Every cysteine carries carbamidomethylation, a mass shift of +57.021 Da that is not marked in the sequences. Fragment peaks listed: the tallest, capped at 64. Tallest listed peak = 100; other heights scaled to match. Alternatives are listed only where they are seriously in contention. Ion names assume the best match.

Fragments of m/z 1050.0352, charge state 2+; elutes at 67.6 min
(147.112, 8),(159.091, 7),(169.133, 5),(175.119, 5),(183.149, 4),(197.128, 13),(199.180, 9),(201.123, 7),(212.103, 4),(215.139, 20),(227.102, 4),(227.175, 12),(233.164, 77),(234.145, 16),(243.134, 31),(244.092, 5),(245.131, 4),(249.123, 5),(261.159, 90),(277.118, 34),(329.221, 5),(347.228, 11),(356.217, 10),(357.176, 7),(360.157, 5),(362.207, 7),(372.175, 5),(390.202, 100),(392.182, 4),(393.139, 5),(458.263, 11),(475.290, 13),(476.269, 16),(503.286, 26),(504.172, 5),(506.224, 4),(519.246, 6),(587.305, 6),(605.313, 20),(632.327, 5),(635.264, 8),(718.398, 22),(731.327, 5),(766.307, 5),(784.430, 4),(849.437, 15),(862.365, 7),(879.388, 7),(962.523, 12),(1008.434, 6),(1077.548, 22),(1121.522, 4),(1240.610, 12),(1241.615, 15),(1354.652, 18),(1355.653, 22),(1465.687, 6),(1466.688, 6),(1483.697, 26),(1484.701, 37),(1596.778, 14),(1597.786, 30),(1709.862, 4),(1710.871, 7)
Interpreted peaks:
147.112 → y1
234.145 → y2
347.228 → y3
476.269 → y4
605.313 → y5
718.398 → y6
849.437 → y7
962.523 → y8
1077.548 → y9
1240.610 → y10
1354.652 → y11
1483.697 → y12
1596.778 → y13
1709.862 → y14
261.159 → b2
390.202 → b3
503.286 → b4
329.221 → y3-H2O
458.263 → y4-H2O
587.305 → y5-H2O
1465.687 → y12-H2O
233.164 → a2
362.207 → a3
475.290 → a4
199.180 → int. IL-CO
201.123 → int. LS
215.139 → int. EI-CO
227.175 → int. IL
243.134 → int. EI
244.092 → int. EN
245.131 → int. LM
249.123 → int. FE-CO
277.118 → int. FE
356.217 → int. EIL
357.176 → int. LEN
360.157 → int. DLM
372.175 → int. LEE
392.182 → int. YDL
393.139 → int. NYD
506.224 → int. NYDL
1241.615 → y10 13C
1355.653 → y11 13C
1466.688 → y12-H2O 13C
1484.701 → y12 13C
1710.871 → y14 13C
Putative peptide: LFEILENYDLMLEELSK - high
Molecular formula: C96H151N19O31S | Calculated mass: 2098.0544 Da | Precursor error: +0.7 ppm | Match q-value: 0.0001 | Protein's organism: Acetivibrio thermocellus

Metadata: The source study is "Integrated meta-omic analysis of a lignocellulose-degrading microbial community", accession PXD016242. Cells separated from substrate by centrifugation, bead-beating lysis, SDS-PAGE with each lane cut into 16 slices, in-gel trypsin digestion, C18 desalting; nanoLC-MS/MS on Q Exactive, 90 min gradient, data-dependent top-10, label-free quantification. Proteolytic enzyme: trypsin. Note that the data were acquired on Q Exactive with HCD fragmentation.